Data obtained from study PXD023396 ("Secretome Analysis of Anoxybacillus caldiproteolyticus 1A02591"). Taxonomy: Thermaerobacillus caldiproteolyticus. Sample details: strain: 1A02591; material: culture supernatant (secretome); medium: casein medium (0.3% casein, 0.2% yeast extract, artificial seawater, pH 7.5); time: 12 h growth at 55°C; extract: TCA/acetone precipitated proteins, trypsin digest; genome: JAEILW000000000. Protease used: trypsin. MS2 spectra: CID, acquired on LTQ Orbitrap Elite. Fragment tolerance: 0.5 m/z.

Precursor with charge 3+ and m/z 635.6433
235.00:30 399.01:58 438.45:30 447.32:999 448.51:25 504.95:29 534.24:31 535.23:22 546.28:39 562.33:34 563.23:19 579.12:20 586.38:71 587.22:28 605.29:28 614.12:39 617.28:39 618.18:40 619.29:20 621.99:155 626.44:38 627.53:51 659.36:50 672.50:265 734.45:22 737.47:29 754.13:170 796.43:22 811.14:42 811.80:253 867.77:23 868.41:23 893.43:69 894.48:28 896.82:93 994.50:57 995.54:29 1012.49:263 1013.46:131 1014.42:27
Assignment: LGIDYTAYDPHIQENR
Confidence: 99%
Mods: none | Error: +0.9 ppm | Share of listed intensity explained: 81% | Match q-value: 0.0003 | Taxon: Thermaerobacillus caldiproteolyticus | Residues whose order the peaks leave open: G2-I3, Q13-R16
Fragment matches:
546.28 y4+
659.36 y5+
796.43 y6+
893.43 y7+
447.32 y7++
504.95 y8++
586.38 y9++
621.99 y10++
672.50 y11++
754.13 y12++
811.80 y13++
896.82 y15++
562.33 b5+
734.45 b7+
1012.49 b9+
994.50 b9-H2O+
894.48 y7+ iso1
995.54 b9-H2O+ iso1
1013.46 b9+ iso1